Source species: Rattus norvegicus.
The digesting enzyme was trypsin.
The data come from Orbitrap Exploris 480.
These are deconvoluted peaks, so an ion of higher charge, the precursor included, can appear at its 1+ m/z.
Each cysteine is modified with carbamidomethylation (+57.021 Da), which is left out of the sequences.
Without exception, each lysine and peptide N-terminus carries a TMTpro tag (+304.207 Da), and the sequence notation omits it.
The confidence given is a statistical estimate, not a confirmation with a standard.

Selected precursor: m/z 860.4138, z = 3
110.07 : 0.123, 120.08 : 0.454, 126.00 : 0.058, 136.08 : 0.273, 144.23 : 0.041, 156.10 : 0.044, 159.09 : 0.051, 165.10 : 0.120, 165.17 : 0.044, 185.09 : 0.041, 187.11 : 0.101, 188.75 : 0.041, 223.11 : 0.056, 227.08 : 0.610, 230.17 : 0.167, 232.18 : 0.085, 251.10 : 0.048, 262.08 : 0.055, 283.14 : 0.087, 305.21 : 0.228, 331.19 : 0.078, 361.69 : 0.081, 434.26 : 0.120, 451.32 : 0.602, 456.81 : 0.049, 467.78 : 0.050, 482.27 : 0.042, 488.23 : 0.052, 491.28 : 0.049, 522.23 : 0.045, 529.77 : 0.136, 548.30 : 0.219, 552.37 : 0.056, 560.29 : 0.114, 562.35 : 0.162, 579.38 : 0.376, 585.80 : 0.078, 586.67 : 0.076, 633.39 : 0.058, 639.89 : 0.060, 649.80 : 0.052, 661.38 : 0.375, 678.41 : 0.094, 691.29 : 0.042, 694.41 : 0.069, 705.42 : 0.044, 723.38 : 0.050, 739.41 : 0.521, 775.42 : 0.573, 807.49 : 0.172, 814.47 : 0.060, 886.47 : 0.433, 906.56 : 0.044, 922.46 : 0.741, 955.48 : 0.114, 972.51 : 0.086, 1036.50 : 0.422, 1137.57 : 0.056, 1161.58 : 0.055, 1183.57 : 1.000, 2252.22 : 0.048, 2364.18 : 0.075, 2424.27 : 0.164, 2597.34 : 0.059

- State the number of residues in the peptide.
  It contains 16 residues.

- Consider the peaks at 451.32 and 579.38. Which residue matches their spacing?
  Subtraction gives 128.06, which matches the residue mass of glutamine (Q) (128.06).

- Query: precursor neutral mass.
  First m/z − 1.00728, then × 3: 2578.220 Da.

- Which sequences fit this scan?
  EGGLNM[+15.9949]NFMESYFCQK
P(correct): 99%

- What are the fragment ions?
  immonium F 120.08 | immonium Y 136.08 | int(SY-CO) 223.11 | int(SY) 251.10 | int(NM[+15.9949]) 262.08 | tag ion 305.21 | y3-NH3++ 361.69 | b1+ 434.26 | y1+ 451.32 | b2+ 491.28 | b3+ 548.30 | y2-NH3+ 562.35 | y2+ 579.38 | a4+ 633.39 | b4+ 661.38 | y3+ 739.41 | b5+ 775.42 | y4+ 886.47 | b6+ 922.46 | b7-CH4SO+ 972.51 | b7+ 1036.50 | b8+ 1183.57

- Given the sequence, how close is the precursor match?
  theoretical_mz=860.4123; error=+1.7 ppm.

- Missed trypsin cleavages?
  Zero.

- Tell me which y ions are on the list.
  y1, y2, y3 and y4.